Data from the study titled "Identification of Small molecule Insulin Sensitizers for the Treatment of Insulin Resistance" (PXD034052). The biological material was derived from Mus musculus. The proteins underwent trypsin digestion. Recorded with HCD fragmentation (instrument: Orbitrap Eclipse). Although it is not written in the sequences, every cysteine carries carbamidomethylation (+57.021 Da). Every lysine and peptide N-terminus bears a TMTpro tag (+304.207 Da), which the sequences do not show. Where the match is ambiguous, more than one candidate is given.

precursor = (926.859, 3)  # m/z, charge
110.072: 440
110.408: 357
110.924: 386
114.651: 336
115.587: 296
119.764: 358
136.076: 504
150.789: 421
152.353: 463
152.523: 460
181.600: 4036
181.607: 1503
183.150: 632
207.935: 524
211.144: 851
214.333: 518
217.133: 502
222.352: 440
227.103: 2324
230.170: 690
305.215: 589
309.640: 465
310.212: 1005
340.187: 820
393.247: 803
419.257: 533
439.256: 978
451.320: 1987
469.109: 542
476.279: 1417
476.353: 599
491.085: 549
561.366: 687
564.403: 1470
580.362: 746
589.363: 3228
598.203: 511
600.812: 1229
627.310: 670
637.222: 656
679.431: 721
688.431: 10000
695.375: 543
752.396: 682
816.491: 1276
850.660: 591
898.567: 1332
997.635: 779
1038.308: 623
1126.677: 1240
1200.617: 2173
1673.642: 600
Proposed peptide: NGIVPIVEPEILPDGDHDLK
Match probability: 99%
Alternatives: none
Mods: only the fixed ones
Intensity explained: 65%
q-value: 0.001
Annotation: y1 at 451.320; y2 at 564.403; y3 at 679.431; y4 at 816.491; y8 at 1200.617; y8(2+) at 600.812; b1 at 419.257; b2 at 476.279; b3 at 589.363; b4 at 688.431; b6 at 898.567; b7 at 997.635; b8 at 1126.677; a3 at 561.366; internal PI-CO at 183.150; internal PI at 211.144; internal EP at 227.103; internal IVP at 310.212; internal PEI at 340.187; internal PIVE at 439.256; internal PDGDHD at 637.222; imm. H at 110.072; intact tag at 305.215